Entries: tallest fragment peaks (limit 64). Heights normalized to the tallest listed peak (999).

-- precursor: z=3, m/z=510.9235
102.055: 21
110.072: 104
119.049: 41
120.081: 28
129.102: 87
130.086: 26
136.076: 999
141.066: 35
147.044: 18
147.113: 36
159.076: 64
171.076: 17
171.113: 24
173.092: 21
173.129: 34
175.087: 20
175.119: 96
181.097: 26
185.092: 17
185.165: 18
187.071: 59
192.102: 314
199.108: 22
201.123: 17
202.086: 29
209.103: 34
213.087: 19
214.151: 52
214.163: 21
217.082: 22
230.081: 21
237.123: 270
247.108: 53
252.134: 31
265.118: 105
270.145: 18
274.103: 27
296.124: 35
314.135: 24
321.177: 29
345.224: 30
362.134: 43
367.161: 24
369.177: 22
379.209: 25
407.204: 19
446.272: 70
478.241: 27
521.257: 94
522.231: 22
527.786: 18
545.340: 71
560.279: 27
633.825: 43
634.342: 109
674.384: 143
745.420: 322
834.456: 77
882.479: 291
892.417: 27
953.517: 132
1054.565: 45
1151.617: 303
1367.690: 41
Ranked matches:
* YTDPTAHAEVTAVR 99%
PTMs: none
Precursor error: +0.8 ppm
Bond coverage: 12 of 13
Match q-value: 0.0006
Measured neutral mass: 1529.749 Da
Order not fixed by the main ion series: A12-V13
Annotation:
102.055: 21 (imm. E)
110.072: 104 (imm. H)
119.049: 41 (?)
120.081: 28 (?)
129.102: 87 (?)
130.086: 26 (?)
136.076: 999 (imm. Y)
141.066: 35 (?)
147.044: 18 (?)
147.113: 36 (?)
159.076: 64 (?)
171.076: 17 (?)
171.113: 24 (internal AV)
173.092: 21 (internal TA)
173.129: 34 (internal VT-CO)
175.087: 20 (?)
175.119: 96 (y1)
181.097: 26 (internal PT-H2O)
185.092: 17 (internal DP-CO)
185.165: 18 (?)
187.071: 59 (?)
192.102: 314 (?)
199.108: 22 (internal PT)
201.123: 17 (internal VT)
202.086: 29 (?)
209.103: 34 (internal AH)
213.087: 19 (internal DP)
214.151: 52 (?)
214.163: 21 (?)
217.082: 22 (internal TD)
230.081: 21 (?)
237.123: 270 (a2)
247.108: 53 (b2-H2O)
252.134: 31 (internal PTA-H2O)
265.118: 105 (b2)
270.145: 18 (internal PTA)
274.103: 27 (?)
296.124: 35 (internal TDP-H2O)
314.135: 24 (internal TDP)
321.177: 29 (?)
345.224: 30 (y3)
362.134: 43 (b3-H2O)
367.161: 24 (?)
369.177: 22 (?)
379.209: 25 (?)
407.204: 19 (internal PTAH)
446.272: 70 (y4)
478.241: 27 (internal PTAHA)
521.257: 94 (?)
522.231: 22 (?)
527.786: 18 (y10^2+)
545.340: 71 (y5)
560.279: 27 (?)
633.825: 43 (y12^2+)
634.342: 109 (?)
674.384: 143 (y6)
745.420: 322 (y7)
834.456: 77 (?)
882.479: 291 (y8)
892.417: 27 (?)
953.517: 132 (y9)
1054.565: 45 (y10)
1151.617: 303 (y11)
1367.690: 41 (y13)

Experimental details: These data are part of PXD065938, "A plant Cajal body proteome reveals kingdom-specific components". The material is from Nicotiana benthamiana. Experimental condition: material: leaf; extract: streptavidin-enriched biotinylated proteins; treatment: biotin labelling; method: Q Exactive HF, top7; pooled peak list. Proteolysis: trypsin. Fragments with a clear isotope pattern were recalculated as singly charged ions.